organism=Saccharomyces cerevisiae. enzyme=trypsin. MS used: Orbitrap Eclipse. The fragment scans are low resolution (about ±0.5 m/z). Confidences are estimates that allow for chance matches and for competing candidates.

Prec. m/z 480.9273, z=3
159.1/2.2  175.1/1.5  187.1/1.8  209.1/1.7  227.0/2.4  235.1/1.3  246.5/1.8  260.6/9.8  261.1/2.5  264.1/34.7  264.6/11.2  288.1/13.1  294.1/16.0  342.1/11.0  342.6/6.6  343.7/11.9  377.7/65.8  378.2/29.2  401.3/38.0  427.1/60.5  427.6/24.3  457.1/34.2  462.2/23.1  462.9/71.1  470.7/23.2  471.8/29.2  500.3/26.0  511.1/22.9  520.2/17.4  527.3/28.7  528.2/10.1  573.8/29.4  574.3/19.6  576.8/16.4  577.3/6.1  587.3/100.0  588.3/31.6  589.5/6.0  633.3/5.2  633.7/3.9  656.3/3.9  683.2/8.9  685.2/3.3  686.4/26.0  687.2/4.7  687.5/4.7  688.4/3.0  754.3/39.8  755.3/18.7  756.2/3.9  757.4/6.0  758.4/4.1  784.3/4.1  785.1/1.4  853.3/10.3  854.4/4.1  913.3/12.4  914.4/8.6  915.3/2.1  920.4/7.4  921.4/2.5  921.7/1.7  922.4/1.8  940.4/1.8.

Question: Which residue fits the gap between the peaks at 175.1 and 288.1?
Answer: Gap of 113.0 observed, consistent with residue mass 113.1 for leucine or isoleucine (L/I).

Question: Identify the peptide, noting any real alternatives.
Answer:
1. ADERRQPVSNLR	probable

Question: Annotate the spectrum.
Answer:
a2 159.1
y1 175.1
y2 288.1
y6++ 343.7
b7++ 427.1
b9-H2O++ 511.1
b9++ 520.2
b10++ 577.3
b11++ 633.7
b7 853.3
b7 iso1 854.4

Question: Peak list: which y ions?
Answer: y1, y2 and y6.

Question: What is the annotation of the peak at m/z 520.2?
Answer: The peak at m/z 520.2 is the ion b9++, which here means the first 9 residues (ADERRQPVS), charge 2+.

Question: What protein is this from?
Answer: Putative uncharacterized protein YDL163W (YDL163W, Q12148), residues 88 to 99.

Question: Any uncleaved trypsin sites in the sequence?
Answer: No cut occurred after R4 and R5, so the count is 2.